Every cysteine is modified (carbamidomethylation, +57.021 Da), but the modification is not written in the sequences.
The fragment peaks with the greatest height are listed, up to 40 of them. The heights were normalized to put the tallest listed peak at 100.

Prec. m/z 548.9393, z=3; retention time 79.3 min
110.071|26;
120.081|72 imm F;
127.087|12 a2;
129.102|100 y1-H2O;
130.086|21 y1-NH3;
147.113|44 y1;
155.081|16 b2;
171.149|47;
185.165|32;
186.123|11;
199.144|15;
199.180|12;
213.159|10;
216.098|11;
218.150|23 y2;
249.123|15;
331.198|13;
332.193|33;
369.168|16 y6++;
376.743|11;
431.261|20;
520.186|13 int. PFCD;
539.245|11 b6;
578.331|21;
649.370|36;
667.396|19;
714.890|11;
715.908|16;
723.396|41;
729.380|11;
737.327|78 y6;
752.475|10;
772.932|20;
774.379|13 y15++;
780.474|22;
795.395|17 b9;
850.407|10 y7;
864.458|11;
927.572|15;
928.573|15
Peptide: PGPATDAGKIPFCDAK
Chance of being right: 90%
Chemical formula: C72H113N19O23S
Calculated monoisotopic mass: 1643.7977 Da
Mass error: -1.0 ppm
Share of listed intensity explained: 47%
Bond coverage: 7 of 15
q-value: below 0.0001
Protein: Stearoyl-CoA desaturase 5 (SCD5, Q86SK9)
Organism: Homo sapiens
Measured neutral mass: 1643.796 Da
Probably mixed in: VVTRGPGLSQAFVGQK, charge 3, m/z 548.64; its peaks: 199.144 [b2], 332.193 [y3], 431.261 [y4], 578.331 [y5], 649.370 [y6], 780.474 [b8], 864.458 [y8]

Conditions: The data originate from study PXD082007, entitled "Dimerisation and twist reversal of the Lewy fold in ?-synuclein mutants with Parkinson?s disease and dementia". Biological source: Homo sapiens. Sample details: material: brain; extract: sarkosyl-insoluble fraction; clinical group: Parkinson's disease; method: label-free LC-MS/MS, Q Exactive Plus. Digestion protease: trypsin. The method of fragmentation was HCD.